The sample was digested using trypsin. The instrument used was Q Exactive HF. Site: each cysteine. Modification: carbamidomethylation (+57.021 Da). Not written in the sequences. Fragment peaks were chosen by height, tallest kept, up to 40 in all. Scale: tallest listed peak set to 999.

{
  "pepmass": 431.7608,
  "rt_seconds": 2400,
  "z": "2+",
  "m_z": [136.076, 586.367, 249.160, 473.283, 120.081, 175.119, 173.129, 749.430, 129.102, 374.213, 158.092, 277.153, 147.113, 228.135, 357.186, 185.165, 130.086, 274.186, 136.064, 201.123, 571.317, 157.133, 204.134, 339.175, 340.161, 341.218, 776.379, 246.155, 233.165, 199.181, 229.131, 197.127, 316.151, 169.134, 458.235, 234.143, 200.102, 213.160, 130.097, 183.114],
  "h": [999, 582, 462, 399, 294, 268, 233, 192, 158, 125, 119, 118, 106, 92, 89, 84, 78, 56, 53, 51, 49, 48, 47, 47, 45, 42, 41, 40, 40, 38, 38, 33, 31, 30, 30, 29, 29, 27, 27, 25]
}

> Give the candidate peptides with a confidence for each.
LYIVQAR - 0.99

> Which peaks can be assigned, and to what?
136.076	immonium Y
158.092	y1-NH3
175.119	y1
185.165	internal-IV-CO
200.102	internal-QA
213.160	internal-IV
228.135	internal-VQ
229.131	y2-NH3
246.155	y2
249.160	a2
277.153	b2
341.218	internal-IVQ
357.186	y3-NH3
374.213	y3
473.283	y4
586.367	y5
749.430	y6

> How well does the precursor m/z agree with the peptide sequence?
m/z calculated: 431.7609. Resulting error: -0.2 ppm.

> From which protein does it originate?
Phosphoenolpyruvate synthase (ppsA, B4EX56, Proteus mirabilis), residues 331 to 337.